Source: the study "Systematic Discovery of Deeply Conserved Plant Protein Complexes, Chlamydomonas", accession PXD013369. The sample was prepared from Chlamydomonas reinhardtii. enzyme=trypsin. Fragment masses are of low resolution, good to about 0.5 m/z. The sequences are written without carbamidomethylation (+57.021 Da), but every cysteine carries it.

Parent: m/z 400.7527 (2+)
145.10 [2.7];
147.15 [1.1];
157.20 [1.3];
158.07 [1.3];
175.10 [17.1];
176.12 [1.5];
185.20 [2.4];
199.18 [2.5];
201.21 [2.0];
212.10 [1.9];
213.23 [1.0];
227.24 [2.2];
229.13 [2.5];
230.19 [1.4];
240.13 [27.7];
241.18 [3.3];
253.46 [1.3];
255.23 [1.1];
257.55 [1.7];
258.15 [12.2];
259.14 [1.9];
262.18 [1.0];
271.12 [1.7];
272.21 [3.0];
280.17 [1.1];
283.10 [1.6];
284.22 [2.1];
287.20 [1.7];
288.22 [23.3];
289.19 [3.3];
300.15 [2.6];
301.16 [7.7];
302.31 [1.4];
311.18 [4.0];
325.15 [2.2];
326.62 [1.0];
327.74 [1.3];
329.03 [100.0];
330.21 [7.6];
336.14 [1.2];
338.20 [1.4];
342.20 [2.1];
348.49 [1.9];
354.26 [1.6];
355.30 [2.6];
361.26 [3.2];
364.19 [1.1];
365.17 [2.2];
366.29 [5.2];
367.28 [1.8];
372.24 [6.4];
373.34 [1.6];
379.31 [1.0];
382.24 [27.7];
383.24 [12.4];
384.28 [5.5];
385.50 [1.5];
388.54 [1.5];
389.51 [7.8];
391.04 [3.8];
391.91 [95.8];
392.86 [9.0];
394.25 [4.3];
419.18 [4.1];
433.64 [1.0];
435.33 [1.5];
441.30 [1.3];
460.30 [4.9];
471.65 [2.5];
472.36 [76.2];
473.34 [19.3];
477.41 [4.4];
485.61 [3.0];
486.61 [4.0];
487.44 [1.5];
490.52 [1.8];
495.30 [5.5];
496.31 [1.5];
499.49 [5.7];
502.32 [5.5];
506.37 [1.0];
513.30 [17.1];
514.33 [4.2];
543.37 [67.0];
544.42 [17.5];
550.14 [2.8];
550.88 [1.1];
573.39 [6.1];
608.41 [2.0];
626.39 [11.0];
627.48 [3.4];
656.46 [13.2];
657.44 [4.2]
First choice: GSLAALLR (almost certain, 99%)
Modifications: none | Chemical formula: C35H65N11O10 | Cleavages seen: 5 of 7 | From protein: Uncharacterized protein (CHLRE_01g034100v5, A0A2K3E733) | Position in protein: 360-367 | Precursor neutral mass: 799.491 Da | Stretches of unproven order: G1-S2, A5-L6
Assignments: 175.10 y1, 288.22 y2, 472.36 y4, 543.37 y5, 656.46 y6, 145.10 b2, 258.15 b3, 513.30 b6, 626.39 b7, 240.13 b3-H2O, 311.18 b4-H2O, 382.24 b5-H2O, 495.30 b6-H2O, 329.03 y6^2 or b4, 391.91 precursor-H2O^2, 473.34 y4 iso1, 496.31 b6-H2O iso1, 514.33 b6 iso1, 544.42 y5 iso1, 627.48 b7 iso1, 657.44 y6 iso1